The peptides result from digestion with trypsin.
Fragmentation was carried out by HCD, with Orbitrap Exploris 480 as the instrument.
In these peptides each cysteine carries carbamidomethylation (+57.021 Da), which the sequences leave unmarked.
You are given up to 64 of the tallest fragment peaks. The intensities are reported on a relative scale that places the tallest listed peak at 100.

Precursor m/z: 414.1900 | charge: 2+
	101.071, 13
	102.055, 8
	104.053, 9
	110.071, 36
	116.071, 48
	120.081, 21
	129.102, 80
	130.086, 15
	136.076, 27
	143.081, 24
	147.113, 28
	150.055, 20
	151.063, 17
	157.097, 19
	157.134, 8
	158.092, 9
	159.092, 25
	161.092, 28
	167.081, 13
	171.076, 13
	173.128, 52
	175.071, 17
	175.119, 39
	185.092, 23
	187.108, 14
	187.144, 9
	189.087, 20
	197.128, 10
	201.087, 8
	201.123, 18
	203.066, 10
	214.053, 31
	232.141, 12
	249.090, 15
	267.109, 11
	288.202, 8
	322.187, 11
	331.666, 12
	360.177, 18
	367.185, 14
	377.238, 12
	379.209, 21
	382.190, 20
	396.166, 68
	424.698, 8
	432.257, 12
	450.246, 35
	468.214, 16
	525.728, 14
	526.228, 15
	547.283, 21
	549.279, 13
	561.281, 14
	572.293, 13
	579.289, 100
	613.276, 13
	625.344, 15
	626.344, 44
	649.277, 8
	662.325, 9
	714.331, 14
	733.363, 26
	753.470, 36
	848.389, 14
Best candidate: TM(+15.99)EAFGR (99%)
Mods: oxidation on M2; Formula: C34H54N10O12S; Theoretical neutral mass: 826.3643 Da; Error: +1.3 ppm; Matched intensity: 24%; Backbone bonds with an ion: 5 of 6; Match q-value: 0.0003; Protein: 3-ketoacyl-ACP reductase (fabG_3, D6B798); Protein positions: 76-82; Species: Streptomyces albidoflavus; Measured neutral mass: 826.365 Da
Interpreted peaks: 102.06 -> imm E, 104.05 -> imm M, 120.08 -> imm F, 158.09 -> y1-NH3, 175.12 -> y1, 185.09 -> b2-CH4SO, 232.14 -> y2, 249.09 -> b2, 379.21 -> y3, 382.19 -> precursor-CH4SO++, 450.25 -> y4, 561.28 -> y5-H2O, 579.29 -> y5, 662.33 -> y6-CH4SO